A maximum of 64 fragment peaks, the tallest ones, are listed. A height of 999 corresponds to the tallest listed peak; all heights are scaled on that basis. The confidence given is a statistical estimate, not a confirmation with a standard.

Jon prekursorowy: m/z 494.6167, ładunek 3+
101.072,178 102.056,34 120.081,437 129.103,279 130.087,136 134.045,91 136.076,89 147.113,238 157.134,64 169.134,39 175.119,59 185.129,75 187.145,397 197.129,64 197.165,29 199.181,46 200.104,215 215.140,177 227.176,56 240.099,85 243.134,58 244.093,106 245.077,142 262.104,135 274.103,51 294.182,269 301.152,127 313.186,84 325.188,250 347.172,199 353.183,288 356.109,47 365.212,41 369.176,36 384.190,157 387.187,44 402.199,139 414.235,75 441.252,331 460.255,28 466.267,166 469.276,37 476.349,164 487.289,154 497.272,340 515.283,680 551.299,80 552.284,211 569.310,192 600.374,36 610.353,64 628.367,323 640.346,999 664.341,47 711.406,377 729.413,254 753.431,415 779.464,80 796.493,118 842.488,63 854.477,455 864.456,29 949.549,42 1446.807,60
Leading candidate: KGDTILTLAQFFK 99%
Modified residues: none
Monoisotopic mass: 1480.8290 Da
Precursor error: -0.5 ppm
Share of listed intensity explained: 79%
Protein's organism: Trypanosoma brucei
Stretches of unproven order: K1-D3
Peak annotations: imm. Q at 101.072 | imm. F at 120.081 | y1-H2O+ at 129.103 | y1-NH3+ at 130.087 | y1+ at 147.113 | int LA-CO at 157.134 | int LA at 185.129 | int TI-CO at 187.145 | int TI-H2O at 197.129 | int IL-CO at 199.181 | int AQ at 200.104 | int TI at 215.140 | int IL at 227.176 | int GDT at 274.103 | y2+ at 294.182 | b3+ at 301.152 | int LAQ at 313.186 | int AQF at 347.172 | b7++ at 365.212 | b4-H2O+ at 384.190 | int GDTI at 387.187 | b4+ at 402.199 | int TLAQ at 414.235 | y3+ at 441.252 | int LAQF at 460.255 | a5+ at 487.289 | b5-H2O+ at 497.272 | b5+ at 515.283 | y4-H2O+ at 551.299 | y4-NH3+ at 552.284 | y4+ at 569.310 | a6+ at 600.374 | b6-H2O+ at 610.353 | b6+ at 628.367 | y5+ at 640.346 | b7-H2O+ at 711.406 | b7+ at 729.413 | y6+ at 753.431 | y7+ at 854.477 | y8-H2O+ at 949.549

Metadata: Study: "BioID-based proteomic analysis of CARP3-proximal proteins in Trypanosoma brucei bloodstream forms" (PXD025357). Origin (species): Trypanosoma brucei. Sample conditions: material: cells; time: bloodstream form. Cleavage enzyme: trypsin. Instrument for these spectra: Q Exactive. Note that fragments of known charge are reported as if singly charged.